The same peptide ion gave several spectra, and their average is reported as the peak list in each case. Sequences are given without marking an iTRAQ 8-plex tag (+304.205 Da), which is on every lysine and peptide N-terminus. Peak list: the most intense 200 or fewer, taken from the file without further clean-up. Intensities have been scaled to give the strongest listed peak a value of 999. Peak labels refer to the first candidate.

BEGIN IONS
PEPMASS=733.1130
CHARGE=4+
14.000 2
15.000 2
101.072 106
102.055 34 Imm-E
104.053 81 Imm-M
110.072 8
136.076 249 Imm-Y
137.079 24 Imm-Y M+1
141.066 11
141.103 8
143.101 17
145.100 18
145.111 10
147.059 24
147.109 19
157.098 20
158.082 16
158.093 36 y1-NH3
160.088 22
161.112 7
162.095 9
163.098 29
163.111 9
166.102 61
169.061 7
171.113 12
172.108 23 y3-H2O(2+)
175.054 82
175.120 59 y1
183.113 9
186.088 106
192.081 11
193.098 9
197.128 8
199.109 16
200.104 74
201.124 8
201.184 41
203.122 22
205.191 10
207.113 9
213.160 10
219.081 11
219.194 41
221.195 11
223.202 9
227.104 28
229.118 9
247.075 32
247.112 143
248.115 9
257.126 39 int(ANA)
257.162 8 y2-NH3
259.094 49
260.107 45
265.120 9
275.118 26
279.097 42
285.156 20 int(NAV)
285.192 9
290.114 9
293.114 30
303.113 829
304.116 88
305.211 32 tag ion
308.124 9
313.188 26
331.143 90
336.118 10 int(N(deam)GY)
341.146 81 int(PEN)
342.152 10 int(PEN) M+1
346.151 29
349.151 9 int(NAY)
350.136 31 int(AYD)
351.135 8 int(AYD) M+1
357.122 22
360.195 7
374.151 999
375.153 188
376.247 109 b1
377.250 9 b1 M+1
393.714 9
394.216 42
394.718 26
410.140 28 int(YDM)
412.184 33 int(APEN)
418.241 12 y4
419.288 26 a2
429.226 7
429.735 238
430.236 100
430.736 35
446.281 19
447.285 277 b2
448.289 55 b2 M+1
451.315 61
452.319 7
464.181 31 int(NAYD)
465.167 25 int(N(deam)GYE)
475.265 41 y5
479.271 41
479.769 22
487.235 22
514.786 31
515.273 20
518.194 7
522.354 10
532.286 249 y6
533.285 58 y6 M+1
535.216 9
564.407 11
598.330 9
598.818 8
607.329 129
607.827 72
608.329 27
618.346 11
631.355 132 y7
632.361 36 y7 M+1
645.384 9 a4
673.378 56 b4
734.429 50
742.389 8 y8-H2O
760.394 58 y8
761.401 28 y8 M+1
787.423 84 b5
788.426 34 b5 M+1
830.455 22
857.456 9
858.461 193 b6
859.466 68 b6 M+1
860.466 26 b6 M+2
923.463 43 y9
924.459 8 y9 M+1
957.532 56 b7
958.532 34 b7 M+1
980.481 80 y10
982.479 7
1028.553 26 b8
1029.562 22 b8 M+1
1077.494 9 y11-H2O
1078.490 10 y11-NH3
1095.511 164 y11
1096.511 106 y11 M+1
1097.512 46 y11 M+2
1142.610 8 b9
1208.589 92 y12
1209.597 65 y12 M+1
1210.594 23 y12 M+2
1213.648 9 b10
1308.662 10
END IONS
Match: AAPENAVANAYDMVIN(deam)GYEVGGGSVR, very strong
Calculated mass: 2928.4230 Da | Cleavages seen: 19 of 25

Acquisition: Species of origin: Escherichia coli. Method used for fragmentation: HCD.